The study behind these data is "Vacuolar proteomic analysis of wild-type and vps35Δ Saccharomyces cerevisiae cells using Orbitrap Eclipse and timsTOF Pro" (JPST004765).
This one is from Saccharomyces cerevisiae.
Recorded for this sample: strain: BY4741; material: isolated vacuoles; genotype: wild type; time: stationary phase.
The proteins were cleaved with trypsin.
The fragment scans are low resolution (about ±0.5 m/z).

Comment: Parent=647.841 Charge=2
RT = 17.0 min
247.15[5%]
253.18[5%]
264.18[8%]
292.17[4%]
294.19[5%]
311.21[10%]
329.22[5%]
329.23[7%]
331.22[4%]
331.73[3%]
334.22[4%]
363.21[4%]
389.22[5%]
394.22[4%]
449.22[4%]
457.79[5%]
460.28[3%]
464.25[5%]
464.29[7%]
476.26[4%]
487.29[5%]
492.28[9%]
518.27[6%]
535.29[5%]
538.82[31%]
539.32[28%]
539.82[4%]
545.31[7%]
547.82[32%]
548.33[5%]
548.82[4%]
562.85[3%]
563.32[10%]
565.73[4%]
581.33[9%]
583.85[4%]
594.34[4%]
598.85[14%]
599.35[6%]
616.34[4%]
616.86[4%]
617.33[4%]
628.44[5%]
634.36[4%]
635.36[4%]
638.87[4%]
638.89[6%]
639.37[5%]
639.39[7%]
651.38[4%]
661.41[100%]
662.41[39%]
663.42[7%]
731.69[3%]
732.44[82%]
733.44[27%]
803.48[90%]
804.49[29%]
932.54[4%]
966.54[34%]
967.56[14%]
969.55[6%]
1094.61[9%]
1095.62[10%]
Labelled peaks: 661.41: y5, 331.22: y5²⁺, 732.44: y6, 803.48: y7, 966.54: y8, 1094.61: y9, 547.82: y9²⁺, 329.23: b3, 492.28: b4, 563.32: b5, 634.36: b6, 538.82: y9-H2O²⁺, 311.21: b3-H2O, 545.31: b5-H2O, 616.34: b6-H2O, 464.29: a4, 535.29: a5, 638.89: precursor-H2O²⁺, 662.41: y5 isotope, 733.44: y6 isotope, 804.49: y7 isotope, 967.56: y8 isotope
Leading candidate: VTQYAAPLFER [99%]
Molecular formula: C60H91N15O17
Theoretical neutral mass: 1293.6717 Da
Explained intensity: 70%
Bonds covered: 5 of 10
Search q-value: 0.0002
Source protein: Fatty acid elongase 2 (ELO2, P25358)